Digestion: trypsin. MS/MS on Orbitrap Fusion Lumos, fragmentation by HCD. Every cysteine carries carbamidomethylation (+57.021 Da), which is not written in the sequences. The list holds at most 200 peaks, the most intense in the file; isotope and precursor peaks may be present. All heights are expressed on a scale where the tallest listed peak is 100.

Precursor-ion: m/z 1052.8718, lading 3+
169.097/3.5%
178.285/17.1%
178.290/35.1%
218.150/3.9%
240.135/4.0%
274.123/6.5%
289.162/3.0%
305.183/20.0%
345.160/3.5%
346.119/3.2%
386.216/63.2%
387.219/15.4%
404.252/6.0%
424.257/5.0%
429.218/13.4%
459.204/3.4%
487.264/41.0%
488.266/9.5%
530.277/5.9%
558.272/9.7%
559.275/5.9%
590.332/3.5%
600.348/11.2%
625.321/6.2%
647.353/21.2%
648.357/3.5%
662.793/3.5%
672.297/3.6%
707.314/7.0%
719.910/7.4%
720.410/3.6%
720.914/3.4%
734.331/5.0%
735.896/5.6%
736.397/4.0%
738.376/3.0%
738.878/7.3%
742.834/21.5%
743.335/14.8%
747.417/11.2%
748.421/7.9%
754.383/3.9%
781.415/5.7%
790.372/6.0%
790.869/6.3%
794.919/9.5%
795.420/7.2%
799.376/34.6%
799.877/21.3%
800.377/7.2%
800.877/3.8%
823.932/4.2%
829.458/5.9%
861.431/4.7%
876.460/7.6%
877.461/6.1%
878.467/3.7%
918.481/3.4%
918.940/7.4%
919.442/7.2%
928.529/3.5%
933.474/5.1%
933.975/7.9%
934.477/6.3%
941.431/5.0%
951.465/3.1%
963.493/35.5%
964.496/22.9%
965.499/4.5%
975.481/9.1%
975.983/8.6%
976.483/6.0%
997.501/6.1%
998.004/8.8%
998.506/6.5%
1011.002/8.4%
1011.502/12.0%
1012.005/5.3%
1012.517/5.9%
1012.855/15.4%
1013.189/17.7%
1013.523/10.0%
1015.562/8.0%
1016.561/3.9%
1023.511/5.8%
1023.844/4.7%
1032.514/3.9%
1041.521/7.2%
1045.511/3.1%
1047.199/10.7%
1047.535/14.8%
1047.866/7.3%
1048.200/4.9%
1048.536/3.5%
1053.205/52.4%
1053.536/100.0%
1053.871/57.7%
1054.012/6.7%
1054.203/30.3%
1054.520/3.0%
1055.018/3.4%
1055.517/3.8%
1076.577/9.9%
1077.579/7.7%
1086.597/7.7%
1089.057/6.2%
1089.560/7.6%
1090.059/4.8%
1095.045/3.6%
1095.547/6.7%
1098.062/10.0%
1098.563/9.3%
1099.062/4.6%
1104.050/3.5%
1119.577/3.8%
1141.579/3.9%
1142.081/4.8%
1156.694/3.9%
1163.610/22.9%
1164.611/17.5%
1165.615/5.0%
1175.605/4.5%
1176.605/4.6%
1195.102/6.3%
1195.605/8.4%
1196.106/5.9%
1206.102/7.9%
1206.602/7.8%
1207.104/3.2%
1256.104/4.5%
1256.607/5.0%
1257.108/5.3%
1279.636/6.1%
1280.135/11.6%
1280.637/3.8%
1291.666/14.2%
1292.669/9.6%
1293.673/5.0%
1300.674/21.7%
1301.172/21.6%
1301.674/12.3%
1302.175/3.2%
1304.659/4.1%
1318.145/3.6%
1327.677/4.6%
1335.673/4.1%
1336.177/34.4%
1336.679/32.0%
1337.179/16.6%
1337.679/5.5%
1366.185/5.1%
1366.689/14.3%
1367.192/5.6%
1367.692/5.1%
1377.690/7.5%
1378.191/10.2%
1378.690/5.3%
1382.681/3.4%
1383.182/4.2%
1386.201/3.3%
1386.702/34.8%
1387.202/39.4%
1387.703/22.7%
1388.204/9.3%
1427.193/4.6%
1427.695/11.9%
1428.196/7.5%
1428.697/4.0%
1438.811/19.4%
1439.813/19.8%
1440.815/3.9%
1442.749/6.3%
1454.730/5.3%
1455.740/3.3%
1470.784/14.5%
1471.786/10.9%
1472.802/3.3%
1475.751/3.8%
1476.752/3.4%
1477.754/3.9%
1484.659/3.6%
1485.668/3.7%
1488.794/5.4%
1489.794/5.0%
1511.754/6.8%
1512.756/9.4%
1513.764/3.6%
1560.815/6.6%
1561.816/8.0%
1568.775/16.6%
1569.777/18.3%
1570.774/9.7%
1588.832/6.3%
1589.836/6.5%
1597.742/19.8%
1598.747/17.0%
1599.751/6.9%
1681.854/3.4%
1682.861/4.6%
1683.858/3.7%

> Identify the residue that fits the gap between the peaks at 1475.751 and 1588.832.
gap=113.081; residue=leucine or isoleucine (L/I); residue mass=113.084

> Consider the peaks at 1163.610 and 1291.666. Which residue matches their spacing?
A difference of 128.056 is observed; it matches glutamine (Q), residue mass 128.059.

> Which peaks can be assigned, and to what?
289.162 y3+ +GGR; 386.216 y4+ +P; 487.264 y5+ +T; 600.348 y6+ +I; 747.417 y7+ +F; 876.460 y8+ +E; 963.493 y9+ +S; 1076.577 y10+ +I; 1163.610 y11+ +S; 1291.666 y12+ +Q; 1454.730 y13+ +Y; 1511.754 y14+ +G; 1568.775 y15+ +G; 1681.854 y16+ +L; 274.123 b2+ +LC; 345.160 b3+ +A; 459.204 b4+ +N; 558.272 b5+ +V; 1175.605 b11+; 1475.751 b14+ +QTA; 738.376 b14++; 1588.832 b15+ +L; 794.919 b15++; 933.474 b18++ +GGY; 997.501 b19++ +Q; 1335.673 b25++; 1386.201 b26++ +T; 530.277 y10-NH3++; 1386.702 b13-H2O+; 1032.514 b20-NH3++; 1089.057 b21-NH3++; 1377.690 b26-NH3++; 1047.199 precursor-NH3+++; 346.119 internal-CAN; 387.219 y4+ 13C; 488.266 y5+ 13C; 559.275 b5+ 13C; 748.421 y7+ 13C; 795.420 b15++ 13C; 877.461 y8+ 13C; 878.467 y8+ 13C2; 933.975 b18++ 13C; 934.477 b18++ 13C2; 964.496 y9+ 13C; 965.499 y9+ 13C2; 998.004 b19++ 13C; 998.506 b19++ 13C2; 1047.535 precursor-NH3+++ 13C; 1047.866 precursor-NH3+++ 13C2; 1048.200 precursor-NH3+++ 13C3; 1077.579 y10+ 13C; 1089.560 b21-NH3++ 13C; 1090.059 b21-NH3++ 13C2; 1164.611 y11+ 13C; 1165.615 y11+ 13C2; 1176.605 b11+ 13C; 1292.669 y12+ 13C; 1293.673 y12+ 13C2; 1378.191 b26-NH3++ 13C; 1378.690 b26-NH3++ 13C2; 1387.703 b13-H2O+ 13C; 1455.740 y13+ 13C; 1476.752 b14+ 13C; 1477.754 b14+ 13C2; 1512.756 y14+ 13C; 1513.764 y14+ 13C2; 1569.777 y15+ 13C; 1570.774 y15+ 13C2; 1589.836 b15+ 13C; 1682.861 y16+ 13C; 1683.858 y16+ 13C2

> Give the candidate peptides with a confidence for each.
LCANVPAQHAIQTALGGYQSISEFITPGGR
Est. probability: 99%
Other possibilities: none in contention

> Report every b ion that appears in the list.
b2, b3, b4, b5, b11, b14, b15, b18, b19, b25 and b26.

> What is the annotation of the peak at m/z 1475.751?
The ion b14+ gives the peak at m/z 1475.751; it corresponds to the first 14 residues (LCANVPAQHAIQTA), charge 1+.

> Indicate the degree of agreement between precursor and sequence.
The computed m/z is 1052.8680; the error is therefore +3.6 ppm.